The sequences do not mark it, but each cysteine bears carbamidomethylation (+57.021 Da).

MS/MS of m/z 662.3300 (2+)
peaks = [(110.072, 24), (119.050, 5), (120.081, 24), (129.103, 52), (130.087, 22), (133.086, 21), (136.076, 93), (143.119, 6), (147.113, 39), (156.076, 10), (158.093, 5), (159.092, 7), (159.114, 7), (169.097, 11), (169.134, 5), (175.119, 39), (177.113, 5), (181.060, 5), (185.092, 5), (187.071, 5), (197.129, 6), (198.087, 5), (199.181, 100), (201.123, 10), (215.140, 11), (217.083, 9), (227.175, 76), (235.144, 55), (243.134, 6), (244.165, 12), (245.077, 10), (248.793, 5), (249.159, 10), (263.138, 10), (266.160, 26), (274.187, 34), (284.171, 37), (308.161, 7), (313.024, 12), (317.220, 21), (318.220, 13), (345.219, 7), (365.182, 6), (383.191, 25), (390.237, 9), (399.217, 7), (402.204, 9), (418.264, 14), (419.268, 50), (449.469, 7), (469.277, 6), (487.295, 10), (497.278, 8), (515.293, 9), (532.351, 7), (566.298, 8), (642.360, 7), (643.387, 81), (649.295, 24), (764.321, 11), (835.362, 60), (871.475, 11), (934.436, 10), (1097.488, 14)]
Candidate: LLYVADSYN[Deamidated]HK, probability 99%
Error: -3.9 ppm
Share of listed intensity explained: 53%
Bond coverage: 7 of 10
Protein match: NHL repeat-containing protein 2 (NHLRC2, Q8NBF2)
Location: 488-498
Stretches of unproven order: S7-N9
Assigned peaks: imm. H = 110.072, y1-18 = 129.103, y1-17 = 130.087, imm. Y = 136.076, y1 = 147.113, int(AD) = 187.071, a2 = 199.181, b2 = 227.175, int(YV-28) = 235.144, int(YV) = 263.138, y2-18 = 266.160, y2 = 284.171, b3 = 390.237, y5 = 649.295, y6 = 764.321, y7 = 835.362, y8 = 934.436, y9 = 1097.488

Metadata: This sample is of Homo sapiens origin. Tandem mass spectra were obtained by HCD.